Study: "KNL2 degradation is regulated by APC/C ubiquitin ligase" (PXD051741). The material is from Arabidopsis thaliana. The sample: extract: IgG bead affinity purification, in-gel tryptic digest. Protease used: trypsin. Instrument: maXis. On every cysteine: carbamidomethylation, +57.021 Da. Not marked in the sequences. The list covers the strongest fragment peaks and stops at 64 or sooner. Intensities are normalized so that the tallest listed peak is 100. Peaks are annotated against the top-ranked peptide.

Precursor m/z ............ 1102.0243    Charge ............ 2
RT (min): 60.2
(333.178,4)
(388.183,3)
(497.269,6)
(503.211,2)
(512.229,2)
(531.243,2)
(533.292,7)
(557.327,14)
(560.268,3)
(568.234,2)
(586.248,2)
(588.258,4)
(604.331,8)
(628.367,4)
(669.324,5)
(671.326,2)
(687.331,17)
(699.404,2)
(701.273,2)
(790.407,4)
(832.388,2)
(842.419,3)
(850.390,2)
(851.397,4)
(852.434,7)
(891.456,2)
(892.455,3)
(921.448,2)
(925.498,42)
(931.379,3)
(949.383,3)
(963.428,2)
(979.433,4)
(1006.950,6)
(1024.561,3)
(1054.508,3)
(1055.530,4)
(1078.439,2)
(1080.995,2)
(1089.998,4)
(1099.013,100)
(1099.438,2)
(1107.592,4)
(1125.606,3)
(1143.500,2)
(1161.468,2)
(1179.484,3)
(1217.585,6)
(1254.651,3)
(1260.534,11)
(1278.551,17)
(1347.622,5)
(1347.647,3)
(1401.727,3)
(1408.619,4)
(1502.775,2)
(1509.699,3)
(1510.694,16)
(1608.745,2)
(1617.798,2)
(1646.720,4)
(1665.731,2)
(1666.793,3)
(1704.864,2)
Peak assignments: 557.327 = y5, 628.367 = y6 +A, 699.404 = y7 +A, 925.498 = y9 +PE, 1024.561 = y10 +V, 1125.606 = y11 +T, 1254.651 = y12 +E, 1401.727 = y13 +F, 1502.775 = y14 +T, 1617.798 = y15 +D, 586.248 = b7, 701.273 = b8 +D, 949.383 = b10 +TF, 1078.439 = b11 +E, 1179.484 = b12 +T, 1278.551 = b13 +V, 1646.720 = b17, 1107.592 = y11-H2O, 568.234 = b7-H2O, 931.379 = b10-H2O, 1161.468 = b12-H2O, 1260.534 = b13-H2O
Candidates, best first:
* N[+0.9840]GGGEGLDTFETVPEAAPAELK (strong, 85%)
* another sequence or form (very weak, 15%)
Calculated mass: 2202.0328 Da | Error: +0.6 ppm | Backbone bonds with an ion: 10 of 21 | Precursor neutral mass: 2202.034 Da | Order taken from the database: N1-L7, P14-E15, P18-K22